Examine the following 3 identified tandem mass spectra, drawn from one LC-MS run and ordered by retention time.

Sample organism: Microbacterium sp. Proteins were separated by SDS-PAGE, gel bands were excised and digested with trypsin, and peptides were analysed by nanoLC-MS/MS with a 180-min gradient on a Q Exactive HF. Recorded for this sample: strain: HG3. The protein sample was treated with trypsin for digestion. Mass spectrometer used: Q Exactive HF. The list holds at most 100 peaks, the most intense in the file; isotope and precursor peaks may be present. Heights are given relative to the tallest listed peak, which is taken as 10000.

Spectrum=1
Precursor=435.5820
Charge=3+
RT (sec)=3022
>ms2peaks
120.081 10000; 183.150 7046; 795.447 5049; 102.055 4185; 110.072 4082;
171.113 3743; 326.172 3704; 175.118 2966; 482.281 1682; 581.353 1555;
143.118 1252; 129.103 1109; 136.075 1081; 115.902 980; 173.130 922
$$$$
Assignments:
175.118 → y1 +R
482.281 → y4 +AHV
581.353 → y5 +V
795.447 → y7 +DV
171.113 → b2 +LG
143.118 → a2
326.172 → internal PID
102.055 → immonium E
110.072 → immonium H
First choice: LGEPIDVVAHVR
Certainty: highly likely
Runners-up: none
Observed mass: 1303.724 Da

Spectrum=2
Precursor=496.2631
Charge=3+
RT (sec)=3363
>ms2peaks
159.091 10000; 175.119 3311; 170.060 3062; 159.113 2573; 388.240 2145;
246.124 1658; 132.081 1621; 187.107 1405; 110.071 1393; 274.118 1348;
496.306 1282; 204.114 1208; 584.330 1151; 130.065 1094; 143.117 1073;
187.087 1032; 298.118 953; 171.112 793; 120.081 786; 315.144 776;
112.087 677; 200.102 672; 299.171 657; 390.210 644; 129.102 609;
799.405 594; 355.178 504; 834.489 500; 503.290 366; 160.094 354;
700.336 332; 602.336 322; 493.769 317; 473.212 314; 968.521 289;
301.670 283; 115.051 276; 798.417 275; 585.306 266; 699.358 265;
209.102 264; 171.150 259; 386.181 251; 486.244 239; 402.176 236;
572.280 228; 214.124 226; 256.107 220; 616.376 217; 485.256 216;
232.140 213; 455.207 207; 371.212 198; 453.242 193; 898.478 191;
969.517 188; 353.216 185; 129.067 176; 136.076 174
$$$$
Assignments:
175.119 → y1 +R
388.240 → y3 +GR
602.336 → y5 +VD
301.670 → y5^2+
493.769 → y9^2+
187.107 → b2 +VS
572.280 → b5 +WQA
371.212 → y3-NH3
485.256 → y4-H2O
486.244 → y4-NH3
584.330 → y5-H2O
585.306 → y5-NH3
699.358 → y6-H2O
700.336 → y6-NH3
798.417 → y7-H2O
799.405 → y7-NH3
898.478 → y8-NH3
968.521 → y9-H2O
355.178 → b3-H2O
159.113 → a2
143.117 → internal AV-CO
171.112 → internal AV
200.102 → internal QA
246.124 → internal SW-CO
256.107 → internal SW-H2O
274.118 → internal SW
299.171 → internal QAV
315.144 → internal WQ
386.181 → internal WQA
402.176 → internal SWQ
473.212 → internal SWQA
112.087 → immonium R-NH3
159.091 → immonium W
160.094 → immonium W isotope
969.517 → y9-H2O isotope
First choice: VSWQAVVDVDGRR
Certainty: almost certain
Runners-up: none
Observed mass: 1485.767 Da

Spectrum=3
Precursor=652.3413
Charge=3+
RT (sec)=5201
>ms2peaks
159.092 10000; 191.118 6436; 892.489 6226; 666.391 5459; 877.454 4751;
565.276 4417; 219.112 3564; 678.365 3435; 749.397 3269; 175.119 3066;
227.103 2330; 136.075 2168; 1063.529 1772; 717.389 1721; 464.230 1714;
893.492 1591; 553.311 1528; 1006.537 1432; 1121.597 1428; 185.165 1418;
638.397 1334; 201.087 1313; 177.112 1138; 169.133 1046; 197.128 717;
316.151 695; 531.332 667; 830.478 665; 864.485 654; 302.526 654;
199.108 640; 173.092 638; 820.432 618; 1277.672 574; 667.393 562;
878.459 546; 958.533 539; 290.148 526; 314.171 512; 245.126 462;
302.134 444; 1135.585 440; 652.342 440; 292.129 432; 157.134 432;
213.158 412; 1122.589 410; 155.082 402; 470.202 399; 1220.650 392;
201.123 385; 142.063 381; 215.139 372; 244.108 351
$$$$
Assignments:
175.119 → y1 +R
464.230 → y4 +AMS
565.276 → y5 +T
678.365 → y6 +L
749.397 → y7 +A
820.432 → y8 +A
877.454 → y9 +G
1063.529 → y10 +W
553.311 → b5
666.391 → b6 +L
892.489 → b8 +PE
1135.585 → b10 +WG
1277.672 → b12 +AA
245.126 → y2-NH3
219.112 → b4-NH3^2+
638.397 → a6
652.342 → parent^3+
155.082 → internal TA-H2O
173.092 → internal TA
185.165 → internal VL-CO
197.128 → internal LT-H2O
199.108 → internal PE-CO
201.087 → internal EA
213.158 → internal VL
215.139 → internal LT
227.103 → internal PE
244.108 → internal WG
470.202 → internal PEWG
159.092 → immonium W
667.393 → b6 isotope
878.459 → y9 isotope
893.492 → b8 isotope
First choice: RPEAVLPEWGAALTAMSR
Certainty: almost certain
Runners-up: none
Observed mass: 1954.002 Da
Likely interfering peptide: AFAELSDVYQIADKVER (3+), giving b3 290.148, y6 717.389, y7 830.478, y8 958.533, y9 1121.597